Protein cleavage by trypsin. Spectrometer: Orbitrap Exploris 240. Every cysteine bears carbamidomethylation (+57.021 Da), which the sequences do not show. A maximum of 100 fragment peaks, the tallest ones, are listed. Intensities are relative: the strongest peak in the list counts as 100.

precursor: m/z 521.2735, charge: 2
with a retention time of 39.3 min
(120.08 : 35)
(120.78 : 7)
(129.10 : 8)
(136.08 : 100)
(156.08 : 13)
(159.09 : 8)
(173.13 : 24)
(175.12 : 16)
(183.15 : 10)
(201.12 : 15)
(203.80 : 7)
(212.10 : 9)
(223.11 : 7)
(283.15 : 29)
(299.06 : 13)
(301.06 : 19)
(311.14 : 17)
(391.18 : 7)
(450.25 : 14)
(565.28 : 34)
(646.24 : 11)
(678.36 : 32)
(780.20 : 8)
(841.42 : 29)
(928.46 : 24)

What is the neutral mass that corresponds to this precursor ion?
M = (m/z − 1.00728) × 2 = 1040.532 Da.

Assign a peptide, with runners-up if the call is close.
LSYLDFAGR
Certainty: 99%

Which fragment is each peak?
- 120.08: F immonium
- 136.08: Y immonium
- 173.13: a2+
- 175.12: y1+
- 201.12: b2+
- 283.15: y5++
- 450.25: y4+
- 565.28: y5+
- 678.36: y6+
- 841.42: y7+
- 928.46: y8+

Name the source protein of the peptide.
Bark storage A (OLEA9_A058884, A0A8S0S074), residues 71 to 79; the same sequence is also encoded elsewhere (other genes: 2).

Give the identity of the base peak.
The m/z 136.08 peak is Y immonium, meaning the immonium ion of tyrosine.